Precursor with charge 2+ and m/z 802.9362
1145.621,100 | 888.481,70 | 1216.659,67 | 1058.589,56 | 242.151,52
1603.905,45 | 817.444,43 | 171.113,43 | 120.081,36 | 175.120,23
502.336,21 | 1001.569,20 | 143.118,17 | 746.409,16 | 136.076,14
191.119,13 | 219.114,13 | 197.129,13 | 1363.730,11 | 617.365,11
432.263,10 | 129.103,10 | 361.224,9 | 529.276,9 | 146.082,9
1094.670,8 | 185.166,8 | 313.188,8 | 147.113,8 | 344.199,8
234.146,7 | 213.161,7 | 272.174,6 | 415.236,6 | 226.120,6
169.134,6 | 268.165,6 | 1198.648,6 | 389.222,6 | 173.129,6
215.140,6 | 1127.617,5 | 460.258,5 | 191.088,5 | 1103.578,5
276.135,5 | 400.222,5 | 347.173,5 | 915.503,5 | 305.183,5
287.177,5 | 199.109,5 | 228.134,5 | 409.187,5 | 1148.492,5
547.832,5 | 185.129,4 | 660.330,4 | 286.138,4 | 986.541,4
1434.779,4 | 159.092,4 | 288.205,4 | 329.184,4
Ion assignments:
y1	175.120
y2	288.205
y4	502.336
y5	617.365
y6	746.409
y7	817.444
y8	888.481
y9	1001.569
y10	1058.589
y11	1145.621
y12	1216.659
y13	1363.730
y14	1434.779
b2	171.113
b3	242.151
b4	389.222
b5	460.258
y11-H2O	1127.617
y12-H2O	1198.648
b6-H2O	529.276
a2	143.118
a4	361.224
a5	432.263
int(LA)	185.129
int(AF-CO)	191.119
int(TL-H2O)	197.129
int(TL)	215.140
int(AF)	219.114
int(GLAA)	313.188
int(ASGL)	329.184
immonium F	120.081
Candidate sequences:
  GLAFASGLAAEDTLLR - 99%
Elemental formula: C71H117N19O23
Mass error: +0.5 ppm
Intensity explained: 74%
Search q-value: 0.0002
Taxon: Streptomyces rimosus

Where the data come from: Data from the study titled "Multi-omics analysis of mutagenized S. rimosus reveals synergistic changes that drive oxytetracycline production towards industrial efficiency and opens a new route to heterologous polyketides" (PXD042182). Species sampled: Streptomyces rimosus subsp. rimosus. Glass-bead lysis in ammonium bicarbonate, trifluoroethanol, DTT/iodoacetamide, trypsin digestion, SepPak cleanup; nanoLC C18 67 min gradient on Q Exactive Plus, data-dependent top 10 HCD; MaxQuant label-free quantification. Sample conditions: material: cells. The digestion used trypsin. Where isotope peaks gave a fragment's charge, it was converted to its singly charged m/z.